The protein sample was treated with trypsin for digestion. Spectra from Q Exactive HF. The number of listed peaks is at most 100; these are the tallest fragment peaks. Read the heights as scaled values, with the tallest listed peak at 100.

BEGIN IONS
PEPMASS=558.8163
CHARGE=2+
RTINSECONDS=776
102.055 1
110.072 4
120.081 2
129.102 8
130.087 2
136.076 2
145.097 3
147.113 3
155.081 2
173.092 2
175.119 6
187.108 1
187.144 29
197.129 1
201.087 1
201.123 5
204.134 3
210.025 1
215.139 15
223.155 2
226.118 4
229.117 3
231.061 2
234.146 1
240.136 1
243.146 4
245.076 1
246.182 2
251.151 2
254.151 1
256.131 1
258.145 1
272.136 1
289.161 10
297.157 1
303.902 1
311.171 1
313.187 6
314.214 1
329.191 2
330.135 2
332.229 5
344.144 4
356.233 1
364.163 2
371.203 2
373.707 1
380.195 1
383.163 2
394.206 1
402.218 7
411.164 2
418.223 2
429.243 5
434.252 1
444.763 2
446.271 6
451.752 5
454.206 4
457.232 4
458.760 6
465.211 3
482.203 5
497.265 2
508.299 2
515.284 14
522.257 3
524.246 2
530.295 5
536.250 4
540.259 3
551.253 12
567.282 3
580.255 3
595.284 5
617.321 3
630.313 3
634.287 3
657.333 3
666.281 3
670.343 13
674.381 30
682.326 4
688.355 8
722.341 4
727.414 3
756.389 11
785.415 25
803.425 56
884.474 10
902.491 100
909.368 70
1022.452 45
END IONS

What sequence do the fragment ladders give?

The precursor m/z of 558.8163 at charge 2+ translates to a neutral mass of 1115.618 Da.

With water plus a proton (19.018) as the starting point, the y ladder from the C-terminus reads:
y1 147.113: +128.095 = K
y2 204.134: +57.021 = G
y3 332.229: +128.095 = K
y4 446.271: +114.042 = N
y6 674.381: +228.110 = a gap that fits D + L/I, or E + V, or M + P (order open)
y7 803.425: +129.044 = E
y8 902.491: +99.066 = V
Step from the final y ion to the whole peptide (MH+): 214.13 = a gap that fits L/I + T (order open)

Together the steps give <gap 214.13>VE<gap 228.110>NKGK, with each open stretch written as its mass.

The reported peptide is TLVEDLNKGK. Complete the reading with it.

214.13: TL, 214.132 by calculation
228.110: DL, 228.111 by calculation
Peptide mass: 1115.619 Da (calculated).

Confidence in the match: firm
Explained peaks: 102.055: imm E | 129.102: y1-H2O | 130.087: y1-NH3 | 147.113: y1 | 187.108: y2-NH3 | 187.144: a2 | 197.129: b2-H2O | 201.123: internal VE-CO | 204.134: y2 | 215.139: b2 | 229.117: internal VE | 243.146: internal NK | 245.076: internal ED | 332.229: y3 | 344.144: internal VED | 402.218: y7(2+) | 429.243: y4-NH3 | 446.271: y4 | 451.752: y8(2+) | 457.232: internal LVED | 508.299: y9(2+) | 540.259: b5-H2O | 674.381: y6 | 803.425: y7 | 884.474: y8-H2O | 902.491: y8